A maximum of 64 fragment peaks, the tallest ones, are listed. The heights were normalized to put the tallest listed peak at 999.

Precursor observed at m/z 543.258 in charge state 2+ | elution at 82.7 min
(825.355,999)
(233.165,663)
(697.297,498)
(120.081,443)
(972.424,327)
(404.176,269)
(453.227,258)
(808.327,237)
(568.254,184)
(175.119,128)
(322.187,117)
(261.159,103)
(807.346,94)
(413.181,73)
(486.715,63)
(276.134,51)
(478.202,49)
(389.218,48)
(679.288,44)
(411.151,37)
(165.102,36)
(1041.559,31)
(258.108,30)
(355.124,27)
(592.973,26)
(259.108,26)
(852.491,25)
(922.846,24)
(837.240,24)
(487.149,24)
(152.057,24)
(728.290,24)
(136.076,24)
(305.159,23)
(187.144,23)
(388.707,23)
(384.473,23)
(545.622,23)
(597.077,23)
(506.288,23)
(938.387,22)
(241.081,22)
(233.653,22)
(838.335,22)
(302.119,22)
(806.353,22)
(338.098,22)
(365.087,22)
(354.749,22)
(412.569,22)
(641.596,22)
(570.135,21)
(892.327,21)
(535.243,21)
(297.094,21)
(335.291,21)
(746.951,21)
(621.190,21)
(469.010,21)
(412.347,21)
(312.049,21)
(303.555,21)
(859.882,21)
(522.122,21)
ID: LFQEDMFR, firm
Modified residues: none | Theoretical neutral mass: 1084.5012 Da | Bonds covered: 7 of 7 | Measured neutral mass: 1084.501 Da
What each peak is: 825.355 is y6, 233.165 is a2, 697.297 is y5, 120.081 is imm. F, 972.424 is y7, 404.176 is y6-18(2+), 453.227 is y3, 808.327 is y6-17, 568.254 is y4, 175.119 is y1, 322.187 is y2, 261.159 is b2, 807.346 is y6-18, 413.181 is y6(2+), 486.715 is y7(2+), 276.134 is internal FQ, 478.202 is y7-17(2+), 389.218 is b3, 679.288 is y5-18, 258.108 is internal QE, 305.159 is y2-17

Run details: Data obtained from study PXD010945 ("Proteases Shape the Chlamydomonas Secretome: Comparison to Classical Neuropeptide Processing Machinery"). Sampled organism(s): Chlamydomonas reinhardtii. Digestion protease: trypsin. The instrument used was Orbitrap Fusion.